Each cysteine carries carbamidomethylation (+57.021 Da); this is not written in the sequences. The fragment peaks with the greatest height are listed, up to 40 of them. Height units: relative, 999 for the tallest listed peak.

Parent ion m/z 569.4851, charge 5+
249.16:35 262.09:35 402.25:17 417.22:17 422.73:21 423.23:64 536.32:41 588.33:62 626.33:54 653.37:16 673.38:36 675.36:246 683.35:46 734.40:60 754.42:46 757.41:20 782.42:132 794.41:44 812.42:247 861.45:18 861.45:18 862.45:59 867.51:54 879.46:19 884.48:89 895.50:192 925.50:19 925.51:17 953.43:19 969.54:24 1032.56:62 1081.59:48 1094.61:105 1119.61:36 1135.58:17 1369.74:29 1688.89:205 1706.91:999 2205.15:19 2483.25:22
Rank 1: NM(ox)VVDTHTANDFIM(ox)KPLPNHLFTR, probability 90%
Error: -0.1 ppm | Matched intensity: 13% | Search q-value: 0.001 | Observed mass: 2842.389 Da
Peak assignments: 423.23 (y3); 536.32 (y4); 673.38 (y5); 884.48 (y7); 1094.61 (y9); 1369.74 (y11); 2483.25 (y21); 861.45 (y22+++); 262.09 (b2)

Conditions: The sample was prepared from Enterobacter cloacae. Sample conditions: strain: ATCC 23355; material: cell lysate; extract: streptavidin enrichment of click-labelled proteins. Proteins were cut into peptides with trypsin. Source instrument: Q Exactive Plus. Multiply charged fragments may be listed at their singly charged m/z, since the data were charge-deconvoluted.